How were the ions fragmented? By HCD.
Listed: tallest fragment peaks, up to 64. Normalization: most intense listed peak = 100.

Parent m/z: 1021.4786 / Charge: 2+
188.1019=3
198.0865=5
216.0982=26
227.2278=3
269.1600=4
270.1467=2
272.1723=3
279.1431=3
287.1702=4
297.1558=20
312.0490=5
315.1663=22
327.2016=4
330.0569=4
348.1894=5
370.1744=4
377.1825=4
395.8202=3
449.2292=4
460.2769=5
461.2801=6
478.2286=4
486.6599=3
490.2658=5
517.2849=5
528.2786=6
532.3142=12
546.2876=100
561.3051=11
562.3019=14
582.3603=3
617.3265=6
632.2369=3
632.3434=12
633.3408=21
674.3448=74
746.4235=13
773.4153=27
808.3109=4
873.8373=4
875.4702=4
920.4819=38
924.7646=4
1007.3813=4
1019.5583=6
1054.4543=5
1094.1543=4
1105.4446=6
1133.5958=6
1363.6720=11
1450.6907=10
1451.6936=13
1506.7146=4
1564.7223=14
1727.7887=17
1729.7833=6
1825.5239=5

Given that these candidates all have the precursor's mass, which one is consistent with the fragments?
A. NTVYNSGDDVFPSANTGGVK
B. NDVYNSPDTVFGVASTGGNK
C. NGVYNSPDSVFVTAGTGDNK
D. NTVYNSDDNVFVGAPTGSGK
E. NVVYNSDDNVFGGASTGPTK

D, NTVYNSDDNVFVGAPTGSGK. How many b and y ions match? 8 for A, 0 for B, 1 for C, 15 for D and 1 for E.

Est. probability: 0.99
Explained peaks:
a2	188.1019
b2-H2O	198.0865
b2	216.0982
int. APT	270.1467
a3	287.1702
b3-H2O	297.1558
b3	315.1663
y4	348.1894
int. VYN	377.1825
y5	449.2292
b4	478.2286
y6-H2O	528.2786
y6	546.2876
y7	617.3265
y8	674.3448
y9	773.4153
y10	920.4819
y11	1019.5583
b10-NH3	1105.4446
y12	1133.5958
y15	1450.6907
y15 isotope	1451.6936
y16	1564.7223
y17	1727.7887